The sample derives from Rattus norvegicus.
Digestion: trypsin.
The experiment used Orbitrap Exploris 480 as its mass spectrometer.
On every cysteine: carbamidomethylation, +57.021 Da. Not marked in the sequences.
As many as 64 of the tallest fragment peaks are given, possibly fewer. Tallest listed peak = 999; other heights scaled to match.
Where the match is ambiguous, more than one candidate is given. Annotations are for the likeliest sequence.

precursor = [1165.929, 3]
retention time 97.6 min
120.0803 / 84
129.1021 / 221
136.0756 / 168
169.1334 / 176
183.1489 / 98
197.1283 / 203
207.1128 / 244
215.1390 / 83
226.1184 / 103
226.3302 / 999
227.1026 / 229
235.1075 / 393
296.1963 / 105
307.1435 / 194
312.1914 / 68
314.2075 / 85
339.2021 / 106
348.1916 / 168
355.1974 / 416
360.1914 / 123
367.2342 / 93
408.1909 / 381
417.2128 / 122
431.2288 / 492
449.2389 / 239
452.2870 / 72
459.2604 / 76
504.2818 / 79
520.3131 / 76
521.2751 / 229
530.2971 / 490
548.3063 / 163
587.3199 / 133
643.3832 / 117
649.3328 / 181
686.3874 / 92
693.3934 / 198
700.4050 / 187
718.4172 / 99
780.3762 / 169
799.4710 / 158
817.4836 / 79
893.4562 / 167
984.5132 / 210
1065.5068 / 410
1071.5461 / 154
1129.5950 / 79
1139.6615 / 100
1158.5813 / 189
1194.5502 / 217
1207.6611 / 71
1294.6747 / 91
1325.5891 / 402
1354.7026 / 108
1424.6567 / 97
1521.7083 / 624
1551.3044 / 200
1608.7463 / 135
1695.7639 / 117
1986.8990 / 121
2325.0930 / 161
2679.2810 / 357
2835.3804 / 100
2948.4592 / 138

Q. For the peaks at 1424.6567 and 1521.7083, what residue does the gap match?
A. gap=97.0516; residue=proline (P); residue mass=97.0528

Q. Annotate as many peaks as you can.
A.
307.1435: y2
408.1909: y3
521.2751: y4
649.3328: y5
780.3762: y6
893.4562: y7
1065.5068: y9
1194.5502: y10
1325.5891: y11
1424.6567: y12
1521.7083: y13
1608.7463: y14
1695.7639: y15
1986.8990: y18
2325.0930: y21
2679.2810: y24
2835.3804: y26
2948.4592: y27
235.1075: b2
348.1916: b3
449.2389: b4
548.3063: b5
718.4172: b7
817.4836: b8
129.1021: y1-H2O
431.2288: b4-H2O
530.2971: b5-H2O
643.3832: b6-H2O
700.4050: b7-H2O
799.4710: b8-H2O
207.1128: a2
520.3131: a5
169.1334: internal VP-CO
197.1283: internal VP
215.1390: internal LT
226.1184: internal PQ
227.1026: internal PE
296.1963: internal LTV-H2O
314.2075: internal LTV
339.2021: internal PQI
355.1974: internal PEK
367.2342: internal LGVP
693.3934: internal PEKPQI
120.0803: immonium F
136.0756: immonium Y

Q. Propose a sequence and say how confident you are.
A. AYLTVLGVPEKPQISGFSSPVMEGDLMQLTCK
Est. probability: 99%

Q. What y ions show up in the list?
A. y2, y3, y4, y5, y6, y7, y9, y10, y11, y12, y13, y14, y15, y18, y21, y24, y26 and y27.

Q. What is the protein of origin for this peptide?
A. Cell adhesion molecule 2 (Cadm2, Q1WIM2), residues 116 to 147.

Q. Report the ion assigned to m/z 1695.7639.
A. The ion y15 accounts for m/z 1695.7639: the last 15 residues (SSPVMEGDLMQLTCK), charge 1+.

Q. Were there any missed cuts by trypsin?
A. None were missed.